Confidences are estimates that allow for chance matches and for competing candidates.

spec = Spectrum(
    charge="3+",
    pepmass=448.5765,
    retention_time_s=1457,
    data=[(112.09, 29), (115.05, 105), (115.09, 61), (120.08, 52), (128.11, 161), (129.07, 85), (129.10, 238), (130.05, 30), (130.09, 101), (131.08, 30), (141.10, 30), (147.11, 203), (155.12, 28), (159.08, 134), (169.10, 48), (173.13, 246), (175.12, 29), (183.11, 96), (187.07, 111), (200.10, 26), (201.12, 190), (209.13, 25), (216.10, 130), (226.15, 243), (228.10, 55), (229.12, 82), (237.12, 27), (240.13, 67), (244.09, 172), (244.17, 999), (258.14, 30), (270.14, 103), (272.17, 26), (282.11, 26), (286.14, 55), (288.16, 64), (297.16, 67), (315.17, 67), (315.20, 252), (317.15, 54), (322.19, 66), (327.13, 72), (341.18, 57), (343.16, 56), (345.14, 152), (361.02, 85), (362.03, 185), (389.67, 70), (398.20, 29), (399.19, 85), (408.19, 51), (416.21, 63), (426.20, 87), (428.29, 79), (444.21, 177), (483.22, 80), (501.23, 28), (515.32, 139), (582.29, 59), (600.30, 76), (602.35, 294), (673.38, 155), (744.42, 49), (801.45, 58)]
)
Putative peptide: VTGGEVGAASSLAPK 0.99
Elemental formula: C57H98N16O21; Monoisotopic mass: 1342.7092 Da; Error: -1.2 ppm; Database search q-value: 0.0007; Order not shown by the fragments: V1-T2
What each peak is: y2 (244.17); y6 (602.35); y3 (315.20); a2 (173.13); y2-H2O (226.15); y1-H2O (129.10); y1 (147.11); b2 (201.12); b5 (444.21); internal GGE (244.09); y7 (673.38); internal TGGE (345.14); y5 (515.32); internal TG (159.08); internal TGG (216.10); internal GE (187.07); internal GG (115.05); internal SSL-H2O (270.14); y1-NH3 (130.09); b2-H2O (183.11); b5-H2O (426.20); internal GA (129.07); internal EV (229.12); y4 (428.29); b7 (600.30); b4 (315.17); b4-H2O (297.16); b3-H2O (240.13); internal SSL (288.16); a5 (416.21); b7-H2O (582.29); y9 (801.45); internal GGEV (343.16); internal GEV (286.14); internal AASS (317.15); y8 (744.42); internal AP (169.10); internal TG-CO (131.08); internal AP-CO (141.10); b3 (258.14); internal GAA (200.10)

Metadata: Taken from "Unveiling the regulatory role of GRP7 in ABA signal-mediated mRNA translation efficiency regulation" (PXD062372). Source organism: Arabidopsis thaliana. Recorded for this sample: material: seedlings, 3 days old; strain: Col-0; genotype: pACTIN2::FLAG-eL18y transgenic; extract: anti-FLAG immunoprecipitate; method: in-gel digest, nanoLC-MS/MS Q Exactive. The proteins had been digested by trypsin. Ion dissociation was performed by HCD.